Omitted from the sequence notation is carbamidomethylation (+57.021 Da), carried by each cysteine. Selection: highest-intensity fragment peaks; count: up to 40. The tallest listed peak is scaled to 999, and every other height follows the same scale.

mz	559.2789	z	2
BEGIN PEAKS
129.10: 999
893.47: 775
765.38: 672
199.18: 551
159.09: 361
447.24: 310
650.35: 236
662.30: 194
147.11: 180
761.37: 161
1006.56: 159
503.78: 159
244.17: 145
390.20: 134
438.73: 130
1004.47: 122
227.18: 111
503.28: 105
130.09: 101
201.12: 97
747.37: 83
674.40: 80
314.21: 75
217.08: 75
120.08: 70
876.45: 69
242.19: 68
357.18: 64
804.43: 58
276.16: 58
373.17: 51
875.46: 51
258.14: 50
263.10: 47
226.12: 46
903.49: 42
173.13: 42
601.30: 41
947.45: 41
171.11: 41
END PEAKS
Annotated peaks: [(129.10, "y1-H2O"), (130.09, "y1-NH3"), (147.11, "y1"), (159.09, "imm. W"), (171.11, "b2"), (244.17, "y2"), (662.30, "y6"), (761.37, "y7"), (947.45, "y8"), (1004.47, "y9")]
Matches:
* LGWVSDDTPK, probability 99%
PTMs: none | Calculated monoisotopic mass: 1116.5451 Da | Precursor error: -1.7 ppm | Source protein: Beta-glucosidase/6-phospho-beta-glucosidase/beta-galactosidase (Ferpe_1843, H9UEF1) | Protein's organism: Fervidobacterium pennivorans | Order not shown by the fragments: S5-T8

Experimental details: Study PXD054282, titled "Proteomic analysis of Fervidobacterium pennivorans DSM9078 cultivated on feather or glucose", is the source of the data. The sample comes from Fervidobacterium pennivorans DSM 9078. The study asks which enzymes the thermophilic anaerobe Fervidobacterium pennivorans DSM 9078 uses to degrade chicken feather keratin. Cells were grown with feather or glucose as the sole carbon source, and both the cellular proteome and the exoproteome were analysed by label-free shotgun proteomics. Experimental condition: strain: DSM 9078; genome: CP003260. The enzyme used for digestion was trypsin. Run on Orbitrap Exploris 480.